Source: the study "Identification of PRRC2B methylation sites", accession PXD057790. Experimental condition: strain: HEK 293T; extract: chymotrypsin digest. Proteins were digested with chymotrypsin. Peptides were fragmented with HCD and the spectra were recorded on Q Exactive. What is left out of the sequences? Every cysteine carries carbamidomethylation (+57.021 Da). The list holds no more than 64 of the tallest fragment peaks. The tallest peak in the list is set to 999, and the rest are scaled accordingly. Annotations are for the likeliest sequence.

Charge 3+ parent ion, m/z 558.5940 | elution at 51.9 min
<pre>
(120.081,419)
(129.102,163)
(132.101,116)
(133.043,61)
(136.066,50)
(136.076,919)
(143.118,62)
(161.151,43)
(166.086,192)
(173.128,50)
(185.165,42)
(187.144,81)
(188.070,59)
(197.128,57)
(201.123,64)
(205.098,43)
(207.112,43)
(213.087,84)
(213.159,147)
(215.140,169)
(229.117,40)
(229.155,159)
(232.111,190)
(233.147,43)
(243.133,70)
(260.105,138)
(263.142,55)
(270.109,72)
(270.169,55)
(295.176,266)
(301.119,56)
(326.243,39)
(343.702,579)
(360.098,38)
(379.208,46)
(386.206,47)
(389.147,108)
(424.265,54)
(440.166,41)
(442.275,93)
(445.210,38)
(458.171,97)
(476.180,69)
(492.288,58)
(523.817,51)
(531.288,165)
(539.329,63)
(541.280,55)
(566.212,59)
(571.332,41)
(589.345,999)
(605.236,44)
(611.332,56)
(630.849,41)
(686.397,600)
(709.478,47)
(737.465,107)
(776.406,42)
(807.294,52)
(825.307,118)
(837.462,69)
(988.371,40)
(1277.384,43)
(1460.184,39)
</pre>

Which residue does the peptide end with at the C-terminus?
F = phenylalanine.

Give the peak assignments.
mz,ion
166.086,y1
379.208,y3
492.288,y4
589.345,y5
295.176,y5²⁺
686.397,y6
343.702,y6²⁺
260.105,b2
389.147,b3
476.180,b4
825.307,b7
988.371,b8
458.171,b4-H2O
605.236,b5-H2O
807.294,b7-H2O
133.043,a1
232.111,a2
201.123,int(VE-CO)
229.117,int(VE)
424.265,int(PLGR)
120.081,immonium F
136.076,immonium Y

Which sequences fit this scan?
  CVESFSDYPPLGRF: 0.99

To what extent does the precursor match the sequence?
The m/z should be 558.5925 in theory, so the error is +2.8 ppm.

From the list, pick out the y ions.
y1, y3, y4, y5 and y6.